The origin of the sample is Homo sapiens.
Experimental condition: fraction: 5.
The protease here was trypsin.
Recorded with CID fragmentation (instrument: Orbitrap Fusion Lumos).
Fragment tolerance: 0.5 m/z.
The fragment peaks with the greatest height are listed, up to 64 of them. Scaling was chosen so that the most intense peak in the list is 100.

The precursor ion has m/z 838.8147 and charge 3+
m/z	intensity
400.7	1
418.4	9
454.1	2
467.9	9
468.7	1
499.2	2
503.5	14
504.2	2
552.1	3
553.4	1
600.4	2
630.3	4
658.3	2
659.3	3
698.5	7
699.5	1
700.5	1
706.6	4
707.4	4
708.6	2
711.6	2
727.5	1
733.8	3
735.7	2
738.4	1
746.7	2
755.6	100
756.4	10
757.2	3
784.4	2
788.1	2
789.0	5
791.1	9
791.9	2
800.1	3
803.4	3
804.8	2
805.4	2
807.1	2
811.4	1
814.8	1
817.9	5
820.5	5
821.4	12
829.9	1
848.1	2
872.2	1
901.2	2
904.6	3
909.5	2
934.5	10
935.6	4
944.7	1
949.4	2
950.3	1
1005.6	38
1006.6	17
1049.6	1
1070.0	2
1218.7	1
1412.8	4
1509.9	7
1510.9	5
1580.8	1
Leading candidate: (tmt)-AVVAQHVAPPPGIVEIDSEK(tmt)
How sure: 99%
Mods: a TMT 6/10/11-plex tag on the N-terminus and a TMT 6/10/11-plex tag on K20
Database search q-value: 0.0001
Source protein: AT-rich interactive domain-containing protein 2 (ARID2, Q68CP9)
Organism: Homo sapiens
Precursor neutral mass: 2513.422 Da
Residues the ladder does not order: A1-V3, A4-Q5, P10-I13, V14-E15, D17-K20
Annotated peaks:
400.7	1	?
418.4	9	b6^2
454.1	2	?
467.9	9	b7^2
468.7	1	?
499.2	2	b3
503.5	14	b8^2
504.2	2	?
552.1	3	b9^2
553.4	1	?
600.4	2	?
630.3	4	?
658.3	2	?
659.3	3	?
698.5	7	b5
699.5	1	b5 iso1
700.5	1	?
706.6	4	?
707.4	4	y4
708.6	2	y4 iso1
711.6	2	?
727.5	1	?
733.8	3	b13^2
735.7	2	?
738.4	1	?
746.7	2	?
755.6	100	y12^2
756.4	10	?
757.2	3	?
784.4	2	?
788.1	2	?
789.0	5	?
791.1	9	y13^2
791.9	2	?
800.1	3	?
803.4	3	y5-NH3
804.8	2	?
805.4	2	?
807.1	2	?
811.4	1	?
814.8	1	?
817.9	5	?
820.5	5	y5
821.4	12	?
829.9	1	?
848.1	2	?
872.2	1	?
901.2	2	?
904.6	3	b16^2
909.5	2	?
934.5	10	b7
935.6	4	b7 iso1
944.7	1	?
949.4	2	?
950.3	1	?
1005.6	38	b8 or b18^2
1006.6	17	?
1049.6	1	?
1070.0	2	?
1218.7	1	?
1412.8	4	y11
1509.9	7	y12
1510.9	5	y12 iso1
1580.8	1	?